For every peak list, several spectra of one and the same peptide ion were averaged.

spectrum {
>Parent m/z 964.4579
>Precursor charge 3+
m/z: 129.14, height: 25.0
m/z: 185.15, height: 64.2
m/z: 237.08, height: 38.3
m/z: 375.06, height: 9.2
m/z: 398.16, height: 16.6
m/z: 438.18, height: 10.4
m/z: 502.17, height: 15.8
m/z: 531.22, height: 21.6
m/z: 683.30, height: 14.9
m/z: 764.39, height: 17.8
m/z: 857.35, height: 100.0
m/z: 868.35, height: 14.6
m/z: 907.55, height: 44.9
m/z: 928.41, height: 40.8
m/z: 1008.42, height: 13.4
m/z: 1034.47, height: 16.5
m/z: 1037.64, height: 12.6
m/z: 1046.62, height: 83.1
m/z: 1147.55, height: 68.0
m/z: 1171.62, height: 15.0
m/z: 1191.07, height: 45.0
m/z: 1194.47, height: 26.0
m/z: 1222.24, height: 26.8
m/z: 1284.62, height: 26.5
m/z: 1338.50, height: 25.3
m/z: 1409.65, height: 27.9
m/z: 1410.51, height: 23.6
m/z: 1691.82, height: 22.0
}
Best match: ALSLGASTVMM(+15.99)GSFLAGSHEAPGTYEYK
Match confidence: 55%
Also possible: ALSLGASTVM(+15.99)MGSFLAGSHEAPGTYEYK - 35%
The doubt is over which residue is modified.
Fragment annotation (top candidate): y7 at 857.35, y8 at 928.41, y10 at 1194.47, y12 at 1338.50, y13 at 1409.65, y17++ at 907.55, y19++ at 1046.62, b2 at 185.15, y1-H2O at 129.14, y19-H2O++ at 1037.64, b8-H2O at 683.30, y25-H2O+++ or y25-NH3+++ at 868.35, y13 M+1 at 1410.51

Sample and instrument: This one is from Zea mays. The method of fragmentation was HCD. Fragment m/z values are accurate only to about 0.5.